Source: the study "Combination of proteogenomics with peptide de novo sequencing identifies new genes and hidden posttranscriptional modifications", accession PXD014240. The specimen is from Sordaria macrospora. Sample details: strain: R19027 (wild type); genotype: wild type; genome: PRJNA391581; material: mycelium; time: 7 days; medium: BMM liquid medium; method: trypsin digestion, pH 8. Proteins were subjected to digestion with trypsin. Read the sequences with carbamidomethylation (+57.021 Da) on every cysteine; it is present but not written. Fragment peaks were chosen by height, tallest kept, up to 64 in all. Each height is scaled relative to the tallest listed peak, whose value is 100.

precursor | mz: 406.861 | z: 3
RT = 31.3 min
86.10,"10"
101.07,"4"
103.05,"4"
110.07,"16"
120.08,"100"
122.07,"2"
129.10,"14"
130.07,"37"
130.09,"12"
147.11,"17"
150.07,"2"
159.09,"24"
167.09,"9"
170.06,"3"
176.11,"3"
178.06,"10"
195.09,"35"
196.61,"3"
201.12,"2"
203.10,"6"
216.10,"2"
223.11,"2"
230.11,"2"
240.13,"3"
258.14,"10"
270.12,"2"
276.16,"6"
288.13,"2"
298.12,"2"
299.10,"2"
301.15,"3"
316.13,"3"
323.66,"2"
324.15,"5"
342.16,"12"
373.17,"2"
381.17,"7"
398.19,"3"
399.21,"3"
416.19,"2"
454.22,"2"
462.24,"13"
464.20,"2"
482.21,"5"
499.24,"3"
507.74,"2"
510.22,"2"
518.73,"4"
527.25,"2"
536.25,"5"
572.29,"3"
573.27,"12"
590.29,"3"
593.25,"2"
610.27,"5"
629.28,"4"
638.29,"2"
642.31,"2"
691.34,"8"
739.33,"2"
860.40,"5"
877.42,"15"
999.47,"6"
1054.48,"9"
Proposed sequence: FGHWTQWEK
Probability: 0.99
Molecular formula: C59H75N15O14
Matched intensity: 74%
Cleavages seen: 8 of 8
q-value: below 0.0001
From protein: Vacuolar protein sorting/targeting protein 10 (SMACR_04327, A0A8S9A505)
Protein's organism: Sordaria macrospora
Precursor neutral mass: 1217.561 Da
Peak annotations: imm. Q (101.07) | imm. H (110.07) | imm. F (120.08) | y1-H2O (129.10) | y1-NH3 (130.09) | y1 (147.11) | imm. W (159.09) | int. GH-CO (167.09) | int. GH (195.09) | y3-NH3 2+ (223.11) | int. TQ (230.11) | y2-H2O (258.14) | int. WT-H2O (270.12) | y2 (276.16) | int. WT (288.13) | int. WE-H2O (298.12) | int. WE (316.13) | b3-H2O (324.15) | b3 (342.16) | int. GHW (381.17) | int. WTQ (416.19) | y3 (462.24) | int. GHWT (482.21) | y7 2+ (507.74) | y8-H2O 2+ (527.25) | y8 2+ (536.25) | y4-H2O (572.29) | y4-NH3 (573.27) | y4 (590.29) | b5 (629.28) | y5 (691.34) | b6-H2O (739.33) | y6-NH3 (860.40) | y6 (877.42) | y8-NH3 (1054.48)